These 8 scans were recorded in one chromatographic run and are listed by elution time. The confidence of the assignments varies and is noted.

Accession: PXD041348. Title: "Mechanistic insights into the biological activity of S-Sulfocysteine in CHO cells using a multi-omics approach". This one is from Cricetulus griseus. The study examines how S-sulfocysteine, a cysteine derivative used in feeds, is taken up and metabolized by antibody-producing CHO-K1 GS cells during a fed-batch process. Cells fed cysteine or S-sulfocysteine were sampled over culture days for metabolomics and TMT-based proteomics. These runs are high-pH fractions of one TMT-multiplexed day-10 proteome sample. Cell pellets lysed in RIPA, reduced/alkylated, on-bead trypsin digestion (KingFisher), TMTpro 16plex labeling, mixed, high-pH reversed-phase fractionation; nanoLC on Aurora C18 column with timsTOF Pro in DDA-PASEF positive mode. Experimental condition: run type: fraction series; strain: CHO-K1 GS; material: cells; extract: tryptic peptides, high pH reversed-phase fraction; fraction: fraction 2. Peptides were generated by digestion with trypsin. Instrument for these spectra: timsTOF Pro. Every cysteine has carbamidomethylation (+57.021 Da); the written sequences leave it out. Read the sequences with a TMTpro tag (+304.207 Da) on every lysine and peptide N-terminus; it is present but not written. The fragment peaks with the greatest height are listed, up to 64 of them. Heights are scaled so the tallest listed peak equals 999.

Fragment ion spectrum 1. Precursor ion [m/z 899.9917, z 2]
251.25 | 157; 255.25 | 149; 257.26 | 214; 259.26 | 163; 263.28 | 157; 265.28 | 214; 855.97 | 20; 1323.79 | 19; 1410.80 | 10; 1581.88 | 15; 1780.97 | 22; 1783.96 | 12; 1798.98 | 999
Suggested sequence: GLSKEEASGGGQA
Reliability: 90%
Lower-ranked matches: n/a
Modified residues: only the fixed ones | Monoisotopic mass: 1797.9718 Da | Order taken from the database: G1-A7, Q12-A13
Ion assignments: b7 = 1323.79, b8 = 1410.80, b11 = 1581.88, precursor = 1798.98

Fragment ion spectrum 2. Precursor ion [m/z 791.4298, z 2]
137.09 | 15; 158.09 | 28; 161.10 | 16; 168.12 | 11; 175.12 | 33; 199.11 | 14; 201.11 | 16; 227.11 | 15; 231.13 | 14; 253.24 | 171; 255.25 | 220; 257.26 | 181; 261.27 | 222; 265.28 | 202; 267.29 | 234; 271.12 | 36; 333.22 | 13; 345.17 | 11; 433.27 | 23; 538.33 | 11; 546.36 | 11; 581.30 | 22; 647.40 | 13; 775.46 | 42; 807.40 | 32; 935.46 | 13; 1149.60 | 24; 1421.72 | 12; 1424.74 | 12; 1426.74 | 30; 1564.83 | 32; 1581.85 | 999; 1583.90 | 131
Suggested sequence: QLTQPEVSYGR
Reliability: 90%
Lower-ranked matches: n/a
Modified residues: only the fixed ones | Monoisotopic mass: 1580.8483 Da | Order taken from the database: P5-E6, V7-G10
Ion assignments: y1-NH3 = 158.09, y1 = 175.12, b1 = 433.27, b2 = 546.36, y5 = 581.30, b3 = 647.40, b4 = 775.46, y7 = 807.40, y8 = 935.46, y10 = 1149.60, precursor = 1581.85

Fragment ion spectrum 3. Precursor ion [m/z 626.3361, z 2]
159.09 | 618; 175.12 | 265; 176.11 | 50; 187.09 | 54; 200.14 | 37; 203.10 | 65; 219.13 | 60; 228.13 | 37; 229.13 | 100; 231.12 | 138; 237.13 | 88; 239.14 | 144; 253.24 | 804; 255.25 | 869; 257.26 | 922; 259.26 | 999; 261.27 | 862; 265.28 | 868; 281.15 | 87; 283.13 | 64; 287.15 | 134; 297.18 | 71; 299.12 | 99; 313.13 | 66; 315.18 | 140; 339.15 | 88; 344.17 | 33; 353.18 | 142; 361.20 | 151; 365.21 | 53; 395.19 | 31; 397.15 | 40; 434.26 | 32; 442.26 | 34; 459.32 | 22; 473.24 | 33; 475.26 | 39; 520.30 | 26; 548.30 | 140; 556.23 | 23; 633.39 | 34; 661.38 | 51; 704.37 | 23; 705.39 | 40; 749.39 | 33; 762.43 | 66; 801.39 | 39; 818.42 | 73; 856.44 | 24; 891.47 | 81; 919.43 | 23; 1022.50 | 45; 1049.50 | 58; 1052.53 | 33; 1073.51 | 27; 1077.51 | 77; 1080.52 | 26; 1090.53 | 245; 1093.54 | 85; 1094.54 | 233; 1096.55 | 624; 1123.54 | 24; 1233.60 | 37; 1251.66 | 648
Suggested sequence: ENITEWR
Reliability: 90%
Lower-ranked matches: n/a
Modified residues: only the fixed ones | Monoisotopic mass: 1250.6580 Da | Order taken from the database: none
Ion assignments: Imm-W = 159.09, y1 = 175.12, y2-NH3 = 344.17, y2 = 361.20, b1 = 434.26, a2 = 520.30, b2 = 548.30, a3 = 633.39, b3 = 661.38, y5 = 704.37, b4 = 762.43, y6-NH3 = 801.39, y6 = 818.42, b5 = 891.47, precursor = 1251.66

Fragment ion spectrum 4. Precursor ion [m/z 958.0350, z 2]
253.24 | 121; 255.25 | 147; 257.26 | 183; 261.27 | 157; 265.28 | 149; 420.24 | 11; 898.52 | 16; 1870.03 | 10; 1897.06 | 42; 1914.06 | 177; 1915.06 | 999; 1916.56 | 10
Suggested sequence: DLGLAQDSATSTK
Reliability: 60%
Lower-ranked matches: something unlisted 40%
Ion assignments: b1 = 420.24, y6 = 898.52, precursor = 1915.06

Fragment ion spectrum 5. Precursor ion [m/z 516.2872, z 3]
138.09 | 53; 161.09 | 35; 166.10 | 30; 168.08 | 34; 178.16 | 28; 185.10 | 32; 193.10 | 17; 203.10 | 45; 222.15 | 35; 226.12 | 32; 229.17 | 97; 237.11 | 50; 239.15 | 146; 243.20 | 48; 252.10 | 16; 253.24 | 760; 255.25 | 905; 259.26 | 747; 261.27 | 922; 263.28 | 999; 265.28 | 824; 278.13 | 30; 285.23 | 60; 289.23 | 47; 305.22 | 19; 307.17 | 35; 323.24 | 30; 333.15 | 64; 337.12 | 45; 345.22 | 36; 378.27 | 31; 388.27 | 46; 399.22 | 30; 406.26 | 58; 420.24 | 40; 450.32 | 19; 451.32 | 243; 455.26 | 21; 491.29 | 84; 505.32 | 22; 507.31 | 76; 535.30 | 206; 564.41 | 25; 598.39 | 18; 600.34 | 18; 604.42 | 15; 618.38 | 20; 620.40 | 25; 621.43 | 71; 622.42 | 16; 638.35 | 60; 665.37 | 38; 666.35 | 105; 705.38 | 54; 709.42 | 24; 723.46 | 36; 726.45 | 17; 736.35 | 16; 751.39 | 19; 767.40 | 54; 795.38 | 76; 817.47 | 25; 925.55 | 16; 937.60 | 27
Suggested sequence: TEMEMGLK
Reliability: 90%
Lower-ranked matches: n/a
Modified residues: only the fixed ones | Monoisotopic mass: 1545.8392 Da | Order taken from the database: none
Ion assignments: tag ion = 305.22, a1 = 378.27, b1 = 406.26, y1 = 451.32, a2 = 507.31, b2 = 535.30, y2 = 564.41, y3 = 621.43, a3 = 638.35, b3 = 666.35, a4 = 767.40, b4 = 795.38

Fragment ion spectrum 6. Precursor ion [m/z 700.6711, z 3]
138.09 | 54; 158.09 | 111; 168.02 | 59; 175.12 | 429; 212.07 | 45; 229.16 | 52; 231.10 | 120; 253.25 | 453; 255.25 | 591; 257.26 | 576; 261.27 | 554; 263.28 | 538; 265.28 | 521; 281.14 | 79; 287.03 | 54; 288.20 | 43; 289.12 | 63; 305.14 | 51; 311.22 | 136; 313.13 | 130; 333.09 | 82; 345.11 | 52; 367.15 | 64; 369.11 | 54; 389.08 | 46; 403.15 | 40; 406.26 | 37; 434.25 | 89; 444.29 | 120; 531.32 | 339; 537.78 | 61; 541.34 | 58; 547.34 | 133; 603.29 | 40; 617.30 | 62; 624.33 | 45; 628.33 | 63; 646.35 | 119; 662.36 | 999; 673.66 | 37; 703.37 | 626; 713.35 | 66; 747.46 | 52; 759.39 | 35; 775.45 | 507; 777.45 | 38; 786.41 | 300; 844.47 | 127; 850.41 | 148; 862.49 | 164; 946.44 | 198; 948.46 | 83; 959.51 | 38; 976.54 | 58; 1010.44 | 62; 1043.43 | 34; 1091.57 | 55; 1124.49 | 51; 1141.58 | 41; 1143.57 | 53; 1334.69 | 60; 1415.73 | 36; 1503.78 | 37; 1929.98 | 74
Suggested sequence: ELDLSNNCM[+15.9949]GDSGVLR
Reliability: 99%
Lower-ranked matches: n/a
Modified residues: oxidation on M9 | Monoisotopic mass: 2098.9948 Da | Order taken from the database: G13-V14
Ion assignments: y1-NH3 = 158.09, y1 = 175.12, y2 = 288.20, a1 = 406.26, b1 = 434.25, y4 = 444.29, y5 = 531.32, b2 = 547.34, y6-H2O = 628.33, y6 = 646.35, b3 = 662.36, y7 = 703.37, a4 = 747.46, b4 = 775.45, y8-CH4SO = 786.41, b5-H2O = 844.47, y8 = 850.41, b5 = 862.49, y9-CH4SO = 946.44, b6-NH3 = 959.51, b6 = 976.54, y9 = 1010.44, y10 = 1124.49

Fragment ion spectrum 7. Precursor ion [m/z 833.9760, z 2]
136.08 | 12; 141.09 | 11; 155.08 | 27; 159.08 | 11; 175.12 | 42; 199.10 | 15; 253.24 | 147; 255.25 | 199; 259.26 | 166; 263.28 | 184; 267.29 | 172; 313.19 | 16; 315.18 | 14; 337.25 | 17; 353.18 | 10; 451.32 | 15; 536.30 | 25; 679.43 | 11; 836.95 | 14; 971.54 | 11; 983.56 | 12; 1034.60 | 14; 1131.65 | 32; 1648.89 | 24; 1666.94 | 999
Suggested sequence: GSSPPGPVPEGLIR
Reliability: 90%
Lower-ranked matches: n/a
Modified residues: only the fixed ones | Monoisotopic mass: 1665.9375 Da | Order taken from the database: G1-S3, P5-V8, P9-I13
Ion assignments: y1 = 175.12, b3 = 536.30, b8 = 983.56, y10 = 1034.60, y11 = 1131.65, precursor = 1666.94

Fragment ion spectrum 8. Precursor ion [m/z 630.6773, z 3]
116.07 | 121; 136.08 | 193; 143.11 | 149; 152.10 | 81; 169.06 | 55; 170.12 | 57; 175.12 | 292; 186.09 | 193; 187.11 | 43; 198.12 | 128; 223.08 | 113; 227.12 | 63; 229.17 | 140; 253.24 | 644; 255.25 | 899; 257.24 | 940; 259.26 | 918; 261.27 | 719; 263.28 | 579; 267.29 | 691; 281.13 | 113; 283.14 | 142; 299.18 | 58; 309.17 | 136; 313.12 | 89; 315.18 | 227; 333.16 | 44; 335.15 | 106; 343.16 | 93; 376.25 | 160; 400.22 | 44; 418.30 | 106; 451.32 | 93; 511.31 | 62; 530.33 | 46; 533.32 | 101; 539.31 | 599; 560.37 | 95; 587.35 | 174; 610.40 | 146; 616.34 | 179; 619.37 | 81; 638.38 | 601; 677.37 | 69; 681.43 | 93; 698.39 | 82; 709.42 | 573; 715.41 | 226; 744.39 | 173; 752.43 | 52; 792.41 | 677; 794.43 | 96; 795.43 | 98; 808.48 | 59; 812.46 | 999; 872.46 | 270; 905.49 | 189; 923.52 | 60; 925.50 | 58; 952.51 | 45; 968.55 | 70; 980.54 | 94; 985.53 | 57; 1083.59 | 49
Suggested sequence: LDSGDLLQQAQEIR
Reliability: 90%
Lower-ranked matches: n/a
Modified residues: only the fixed ones | Monoisotopic mass: 1889.0179 Da | Order taken from the database: S3-G4, A10-I13
Ion assignments: y1 = 175.12, y3-NH3 = 400.22, b1 = 418.30, b2 = 533.32, y5 = 616.34, b4 = 677.37, y6 = 744.39, b5 = 792.41, y7 = 872.46, b6 = 905.49, y8 = 985.53
Further peaks fit a co-eluting peptide: AYVAVDGVPQGILER, 3+, precursor 631.03. Ions: y4 = 530.33, b2 = 539.31, y5 = 587.35, b3 = 638.38, b4 = 709.42, y6 = 715.41, y7 = 812.46, b6 = 923.52, y9 = 968.55, b7 = 980.54